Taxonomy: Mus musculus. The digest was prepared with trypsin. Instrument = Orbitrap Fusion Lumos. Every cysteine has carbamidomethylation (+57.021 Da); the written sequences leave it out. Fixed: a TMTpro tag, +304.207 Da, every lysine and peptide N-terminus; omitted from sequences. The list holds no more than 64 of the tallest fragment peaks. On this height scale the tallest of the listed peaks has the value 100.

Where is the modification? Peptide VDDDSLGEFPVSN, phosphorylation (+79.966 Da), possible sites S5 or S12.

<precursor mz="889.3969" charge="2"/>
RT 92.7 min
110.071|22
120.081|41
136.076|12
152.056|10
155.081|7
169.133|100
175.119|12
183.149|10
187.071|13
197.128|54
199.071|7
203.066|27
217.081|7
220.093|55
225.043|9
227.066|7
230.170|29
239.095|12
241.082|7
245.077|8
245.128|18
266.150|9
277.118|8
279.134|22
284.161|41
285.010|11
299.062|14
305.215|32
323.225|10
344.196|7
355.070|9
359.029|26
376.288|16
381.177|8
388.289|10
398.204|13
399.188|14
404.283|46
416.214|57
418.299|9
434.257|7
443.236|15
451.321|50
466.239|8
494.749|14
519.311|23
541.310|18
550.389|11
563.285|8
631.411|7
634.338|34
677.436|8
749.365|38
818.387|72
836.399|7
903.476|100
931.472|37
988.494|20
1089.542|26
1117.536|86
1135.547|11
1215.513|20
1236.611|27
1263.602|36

y2 at 220.093, y4 at 416.214 and b8 at 1215.513: consistent with S5, not with S12. Position of the modification: S5. Written out: VDDDS[+79.9663]LGEFPVSN.

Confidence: firm, 99%
Fragment ions:
220.093 y2
416.214 y4
563.285 y5
404.283 b1
519.311 b2
634.338 b3
749.365 b4
1215.513 b8
203.066 y2-NH3
398.204 y4-H2O
399.188 y4-NH3
818.387 b5-H3PO4
931.472 b6-H3PO4
988.494 b7-H3PO4
1117.536 b8-H3PO4
376.288 a1
169.133 int PV-CO
187.071 int GE
197.128 int PV
245.128 int FP
266.150 int PVS-H2O
277.118 int EF
284.161 int PVS
344.196 int FPV
120.081 imm F
305.215 tag ion